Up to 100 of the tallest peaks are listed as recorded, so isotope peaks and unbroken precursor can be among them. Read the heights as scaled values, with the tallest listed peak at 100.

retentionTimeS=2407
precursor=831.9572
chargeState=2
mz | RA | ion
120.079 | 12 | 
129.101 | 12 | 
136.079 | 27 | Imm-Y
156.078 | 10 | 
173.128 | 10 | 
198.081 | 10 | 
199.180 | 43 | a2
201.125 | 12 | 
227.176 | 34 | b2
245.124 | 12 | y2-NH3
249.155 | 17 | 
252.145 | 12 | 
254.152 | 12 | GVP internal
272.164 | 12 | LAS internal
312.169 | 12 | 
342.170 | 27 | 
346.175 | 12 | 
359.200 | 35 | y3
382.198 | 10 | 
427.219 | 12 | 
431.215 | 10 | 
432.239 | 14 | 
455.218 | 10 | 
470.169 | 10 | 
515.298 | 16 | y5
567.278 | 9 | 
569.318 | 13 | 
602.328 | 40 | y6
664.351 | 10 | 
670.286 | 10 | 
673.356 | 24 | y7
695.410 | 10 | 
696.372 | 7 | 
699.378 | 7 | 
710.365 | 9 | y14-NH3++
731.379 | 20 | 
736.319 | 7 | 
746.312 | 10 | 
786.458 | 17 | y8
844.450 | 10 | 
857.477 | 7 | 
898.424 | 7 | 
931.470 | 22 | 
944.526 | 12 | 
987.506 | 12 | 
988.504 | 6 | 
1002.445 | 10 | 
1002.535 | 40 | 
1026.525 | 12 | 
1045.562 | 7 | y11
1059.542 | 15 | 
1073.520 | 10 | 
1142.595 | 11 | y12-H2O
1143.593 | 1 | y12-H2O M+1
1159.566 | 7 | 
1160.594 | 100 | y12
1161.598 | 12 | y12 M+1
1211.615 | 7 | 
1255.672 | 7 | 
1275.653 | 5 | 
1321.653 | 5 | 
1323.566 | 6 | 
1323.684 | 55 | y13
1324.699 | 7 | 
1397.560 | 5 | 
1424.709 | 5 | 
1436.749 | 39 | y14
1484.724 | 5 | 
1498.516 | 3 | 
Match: LLIYDASTLASGVPSR - 99%
Precursor mass error: +0.6 ppm
Matched intensity: 48%
Backbone bonds with an ion: 9 of 15
From protein: Ig-like domain-containing protein (G1THG2)
Protein positions: 79-94
Order taken from the database: A6-T8, G12-V13, P14-R16

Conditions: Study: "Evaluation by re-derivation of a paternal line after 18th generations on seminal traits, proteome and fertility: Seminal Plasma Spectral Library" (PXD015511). The biological source of the sample is Oryctolagus cuniculus. Pooled seminal plasma was resolved by 1D SDS-PAGE into 5 slices, in-gel trypsin digested, and analysed by nano-LC (C18, 30 min gradient) on a TripleTOF 5600 in data-dependent acquisition for a spectral library. Conditions of this sample: strain: paternal line R; material: seminal plasma; extract: 1D SDS-PAGE gel slices, in-gel trypsin digest. The protease here was trypsin. Measurements were performed with TripleTOF 5600 as the instrument.